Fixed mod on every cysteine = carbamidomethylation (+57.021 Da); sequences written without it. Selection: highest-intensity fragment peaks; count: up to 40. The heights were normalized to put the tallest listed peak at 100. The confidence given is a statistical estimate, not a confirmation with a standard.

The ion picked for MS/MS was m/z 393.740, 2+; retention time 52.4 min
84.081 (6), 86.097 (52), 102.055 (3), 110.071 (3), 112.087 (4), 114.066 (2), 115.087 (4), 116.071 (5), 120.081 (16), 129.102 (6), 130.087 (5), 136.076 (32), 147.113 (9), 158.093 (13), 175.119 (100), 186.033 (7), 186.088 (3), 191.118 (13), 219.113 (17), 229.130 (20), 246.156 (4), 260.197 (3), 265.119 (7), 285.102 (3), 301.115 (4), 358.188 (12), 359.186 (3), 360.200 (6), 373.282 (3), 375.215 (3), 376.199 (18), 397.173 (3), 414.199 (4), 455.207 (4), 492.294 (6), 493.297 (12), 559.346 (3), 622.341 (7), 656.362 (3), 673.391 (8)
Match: INADLIK
Confidence: confident, 98%
Modifications: none; Molecular formula: C35H63N9O11; Theoretical neutral mass: 785.4647 Da; Cleavages seen: 5 of 6; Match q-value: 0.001; Taxon: Bombyx mori; Observed mass: 785.465 Da; Order taken from the database: A3-D4
Fragment matches: immonium L/I 86.097, y1 147.113, y6 673.391, immonium K-NH3 84.081, y1-H2O 129.102, y1-NH3 130.087, b4 414.199, int(NAD) 301.115, y2 260.197, y5 559.346, y6-NH3 656.362, y3 373.282, b4-NH3 397.173

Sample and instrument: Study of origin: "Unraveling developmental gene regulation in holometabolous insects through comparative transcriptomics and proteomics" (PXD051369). This sample is of Bombyx mori origin. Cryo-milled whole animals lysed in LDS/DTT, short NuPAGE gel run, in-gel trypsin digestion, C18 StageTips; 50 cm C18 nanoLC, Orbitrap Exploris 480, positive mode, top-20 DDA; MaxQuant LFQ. Sample conditions: material: whole animal; time: pupa, day 3 post-pupation; stage: pupa. Protease used: trypsin. Note that the data were acquired on Orbitrap Exploris 480 with HCD fragmentation.